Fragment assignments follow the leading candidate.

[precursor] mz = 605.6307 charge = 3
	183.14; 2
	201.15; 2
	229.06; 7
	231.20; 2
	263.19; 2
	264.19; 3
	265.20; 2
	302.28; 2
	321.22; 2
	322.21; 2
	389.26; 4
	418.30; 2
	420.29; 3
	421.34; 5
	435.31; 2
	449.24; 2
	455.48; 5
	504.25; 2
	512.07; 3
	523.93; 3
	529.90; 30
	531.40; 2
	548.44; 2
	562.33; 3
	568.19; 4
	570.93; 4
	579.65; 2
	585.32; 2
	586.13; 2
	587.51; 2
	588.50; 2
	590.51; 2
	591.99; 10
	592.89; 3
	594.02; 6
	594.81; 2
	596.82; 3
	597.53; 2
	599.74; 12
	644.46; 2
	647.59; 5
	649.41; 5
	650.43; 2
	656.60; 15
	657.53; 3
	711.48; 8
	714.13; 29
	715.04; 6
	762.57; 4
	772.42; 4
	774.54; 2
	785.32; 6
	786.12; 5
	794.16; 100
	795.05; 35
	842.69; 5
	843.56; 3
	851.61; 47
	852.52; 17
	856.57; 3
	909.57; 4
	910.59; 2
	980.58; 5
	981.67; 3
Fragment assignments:
772.42 → y7+
909.57 → y8+ +H
455.48 → y8++
512.07 → y9++ +I
591.99 → y10++ +C[Carbamidomethyl]
656.60 → y11++ +E
714.13 → y12++ +D
794.16 → y13++ +C[Carbamidomethyl]
529.90 → y13+++
851.61 → y14++ +D
229.06 → b2+ +LD
504.25 → b4+ +C[Carbamidomethyl]D
201.15 → a2+
599.74 → precursor-H2O+++
910.59 → y8+ isotope
Candidates, best first:
  LDC[Carbamidomethyl]DEC[Carbamidomethyl]IHQLLTGIK (99%)
Modified residues: carbamidomethylation on C3 and carbamidomethylation on C6
Formula: C76H127N21O26S2
Monoisotopic mass: 1813.8703 Da
Mass error: +0.0 ppm
Cleavages seen: 8 of 14
From protein: Ribosomal protein L11 methyltransferase (prmA, A0AAC9QV57)
Location: 72-86
Species: Eubacterium limosum
Precursor neutral mass: 1813.870 Da

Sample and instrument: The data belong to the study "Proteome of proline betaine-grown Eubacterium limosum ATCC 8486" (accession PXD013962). Sample source (organism): Eubacterium limosum. Sample details: strain: ATCC 8486; material: cells; medium: defined medium with 50 mM proline betaine; treatment: growth substrate proline betaine. The peptides come from proteins digested with trypsin. Spectrometer: Orbitrap Fusion. Fragments were measured at unit resolution, so match them within 0.5 m/z.